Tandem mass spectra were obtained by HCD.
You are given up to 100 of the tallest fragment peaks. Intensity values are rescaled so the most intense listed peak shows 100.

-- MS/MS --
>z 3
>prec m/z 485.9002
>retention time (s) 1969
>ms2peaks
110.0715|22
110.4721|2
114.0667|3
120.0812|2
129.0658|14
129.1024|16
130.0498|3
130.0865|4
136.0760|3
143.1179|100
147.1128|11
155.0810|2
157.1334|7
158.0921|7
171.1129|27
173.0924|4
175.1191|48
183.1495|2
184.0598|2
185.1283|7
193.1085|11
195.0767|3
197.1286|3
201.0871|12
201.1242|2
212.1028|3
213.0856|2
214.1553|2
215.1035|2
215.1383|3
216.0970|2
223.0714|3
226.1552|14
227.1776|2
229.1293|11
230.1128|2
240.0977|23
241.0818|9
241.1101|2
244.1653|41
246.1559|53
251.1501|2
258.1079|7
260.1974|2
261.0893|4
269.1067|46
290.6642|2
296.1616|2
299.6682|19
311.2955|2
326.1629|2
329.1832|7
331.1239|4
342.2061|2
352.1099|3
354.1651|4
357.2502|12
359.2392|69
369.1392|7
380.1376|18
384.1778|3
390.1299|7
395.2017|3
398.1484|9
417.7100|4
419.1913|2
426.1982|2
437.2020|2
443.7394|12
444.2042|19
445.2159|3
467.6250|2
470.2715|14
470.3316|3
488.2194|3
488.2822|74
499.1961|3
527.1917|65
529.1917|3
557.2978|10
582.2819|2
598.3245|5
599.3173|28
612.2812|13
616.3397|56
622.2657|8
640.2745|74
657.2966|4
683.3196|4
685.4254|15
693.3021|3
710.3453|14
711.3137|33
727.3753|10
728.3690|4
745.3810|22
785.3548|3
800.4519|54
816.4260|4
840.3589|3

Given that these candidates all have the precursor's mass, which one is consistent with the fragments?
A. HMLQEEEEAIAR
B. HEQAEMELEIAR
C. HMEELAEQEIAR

Candidate C: HMEELAEQEIAR.

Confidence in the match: high
Peak annotations: 110.0715 -> Imm-H, 157.1334 -> internal LA-CO, 158.0921 -> y1-NH3, 173.0924 -> internal AE-CO, 175.1191 -> y1, 185.1283 -> internal LA, 201.0871 -> internal AE, 229.1293 -> y2-NH3, 230.1128 -> internal EQ-CO, 240.0977 -> internal EQ-H2O, 241.1101 -> a2, 246.1559 -> y2, 258.1079 -> internal EQ, 261.0893 -> internal ME, 269.1067 -> b2, 299.6682 -> y5-H2O^2, 359.2392 -> y3, 380.1376 -> b3-H2O, 390.1299 -> internal MEE, 398.1484 -> b3, 470.2715 -> y4-H2O, 488.2822 -> y4, 499.1961 -> a4, 527.1917 -> b4, 598.3245 -> y5-H2O, 599.3173 -> y5-NH3, 612.2812 -> a5, 616.3397 -> y5, 622.2657 -> b5-H2O, 640.2745 -> b5, 683.3196 -> a6, 693.3021 -> b6-H2O, 711.3137 -> b6, 727.3753 -> y6-H2O, 745.3810 -> y6, 816.4260 -> y7, 840.3589 -> b7